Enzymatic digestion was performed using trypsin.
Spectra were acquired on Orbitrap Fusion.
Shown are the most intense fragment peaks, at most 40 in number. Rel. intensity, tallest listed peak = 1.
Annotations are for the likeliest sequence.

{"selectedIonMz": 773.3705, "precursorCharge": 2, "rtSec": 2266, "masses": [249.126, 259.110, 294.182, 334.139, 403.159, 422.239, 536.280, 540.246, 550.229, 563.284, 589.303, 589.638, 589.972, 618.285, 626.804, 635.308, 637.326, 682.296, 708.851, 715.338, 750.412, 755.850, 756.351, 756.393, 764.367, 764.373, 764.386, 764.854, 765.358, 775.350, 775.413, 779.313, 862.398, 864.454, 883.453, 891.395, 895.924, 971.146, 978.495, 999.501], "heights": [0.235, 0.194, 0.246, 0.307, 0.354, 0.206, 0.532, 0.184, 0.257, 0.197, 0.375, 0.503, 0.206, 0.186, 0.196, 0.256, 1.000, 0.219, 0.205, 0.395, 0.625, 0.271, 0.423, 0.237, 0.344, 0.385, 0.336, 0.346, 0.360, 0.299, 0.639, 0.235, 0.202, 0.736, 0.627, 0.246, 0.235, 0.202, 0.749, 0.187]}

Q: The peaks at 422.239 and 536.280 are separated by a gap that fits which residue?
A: With a residue mass of 114.043, asparagine (N) matches the gap of 114.041.

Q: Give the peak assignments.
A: {"y(5)": 637.326, "y(8)": 978.495, "y(7)": 864.454, "y(6)": 750.412, "y(4)": 536.280, "prec-NH3++ isotope": 765.358, "b(4)-H2O": 403.159, "prec-NH3++": 764.854, "prec-H2O++": 764.367, "b(3)": 334.139, "b(5)-H2O": 550.229, "y(11)++": 635.308, "y(2)": 294.182, "b(8)-H2O": 891.395, "a(2)": 249.126, "y(3)": 422.239, "y(12)++": 708.851, "y(9)++": 563.284, "y(11)-NH3++": 626.804, "b(2)-H2O": 259.110}

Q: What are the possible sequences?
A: EFGSFNNLTNQFK (very high, 99%)

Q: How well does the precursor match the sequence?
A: m/z (calc) = 773.3703; error = +0.3 ppm.

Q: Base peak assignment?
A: m/z 637.326 is identified as y(5), representing the last 5 residues (TNQFK), charge 1+.